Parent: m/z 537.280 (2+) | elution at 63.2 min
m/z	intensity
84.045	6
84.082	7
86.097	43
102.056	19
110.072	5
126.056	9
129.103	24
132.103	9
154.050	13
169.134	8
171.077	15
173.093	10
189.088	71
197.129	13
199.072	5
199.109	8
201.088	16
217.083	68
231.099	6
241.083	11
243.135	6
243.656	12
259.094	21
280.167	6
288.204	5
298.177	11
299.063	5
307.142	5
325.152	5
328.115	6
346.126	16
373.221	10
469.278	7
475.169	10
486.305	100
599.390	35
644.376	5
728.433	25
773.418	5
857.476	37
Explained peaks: 84.045 immonium E-18, 86.097 immonium L/I, 102.056 immonium E, 132.103 y1, 189.088 a2, 199.072 b2-18, 199.109 internal PT, 217.083 b2, 231.099 internal EE-28, 241.083 internal EE-18, 243.135 internal EL, 243.656 y4^2, 259.094 internal EE, 288.204 y2, 328.115 b3-18, 346.126 b3, 469.278 y4-17, 475.169 b4, 486.305 y4, 599.390 y5, 728.433 y6, 857.476 y7
ID: SEEELPTRL [0.99]
PTMs: none
Formula: C45H76N12O18
Matched intensity: 75%
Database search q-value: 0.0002
Protein's organism: Homo sapiens
Residues whose order the peaks leave open: S1-E2, P6-T7

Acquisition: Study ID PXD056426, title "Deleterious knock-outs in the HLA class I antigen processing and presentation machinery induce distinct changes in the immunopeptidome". Sample species: Homo sapiens. Sample conditions: strain: HAP1; material: cultured cells; extract: HLA class I immunopeptides (W6/32 immunoprecipitation). These are peptides measured without any protease digest. These are HCD spectra acquired on Q Exactive HF.